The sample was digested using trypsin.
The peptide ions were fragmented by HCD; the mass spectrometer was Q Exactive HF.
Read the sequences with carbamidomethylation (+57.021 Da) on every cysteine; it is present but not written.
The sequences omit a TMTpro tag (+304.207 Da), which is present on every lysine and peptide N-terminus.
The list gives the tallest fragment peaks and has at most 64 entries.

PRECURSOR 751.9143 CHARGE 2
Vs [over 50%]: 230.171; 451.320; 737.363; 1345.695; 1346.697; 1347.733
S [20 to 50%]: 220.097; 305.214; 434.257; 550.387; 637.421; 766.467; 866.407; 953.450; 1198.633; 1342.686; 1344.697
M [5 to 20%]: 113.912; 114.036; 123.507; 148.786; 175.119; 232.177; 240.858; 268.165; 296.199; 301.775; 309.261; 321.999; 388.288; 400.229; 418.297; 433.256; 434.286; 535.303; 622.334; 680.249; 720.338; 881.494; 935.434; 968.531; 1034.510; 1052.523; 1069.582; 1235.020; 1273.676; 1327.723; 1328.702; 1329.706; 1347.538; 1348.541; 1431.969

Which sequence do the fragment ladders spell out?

Precursor m/z = 751.9143, charge = 2+, neutral mass = 1501.814 Da.

The y-ion series, read from the C-terminus, with a start of 19.018 (water plus a proton):
y1 451.320: +432.302 = K(+304.21)
y2 550.387: +99.067 = V
y3 637.421: +87.034 = S
y4 766.467: +129.046 = E
y5 881.494: +115.027 = D
y6 968.531: +87.037 = S
y7 1069.582: +101.051 = T
Beyond the last y ion, up to the whole peptide (MH+): 433.24 = E with the terminal +304.21

The b-ion series, read from the N-terminus, with a start of 1.007 (one proton):
b1 434.257: +433.250 = E with the terminal +304.21
b2 535.303: +101.046 = T
b3 622.334: +87.031 = S
b4 737.363: +115.029 = D
b5 866.407: +129.044 = E
b6 953.450: +87.043 = S
b7 1052.523: +99.073 = V
The gap from the last b ion to the whole peptide (MH+, less water) is 432.29, which corresponds to K(+304.21)

The assignment is ETSDESVK, and calculation gives its mass as 1501.812 Da.

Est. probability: 0.99
Ions assigned: 451.32 y1; 550.39 y2; 637.42 y3; 766.47 y4; 881.49 y5; 968.53 y6; 1069.58 y7; 434.26 b1; 535.30 b2; 622.33 b3; 737.36 b4; 866.41 b5; 953.45 b6; 1052.52 b7; 434.29 y1-NH3; 935.43 b6-H2O; 1034.51 b7-H2O; 305.21 tag ion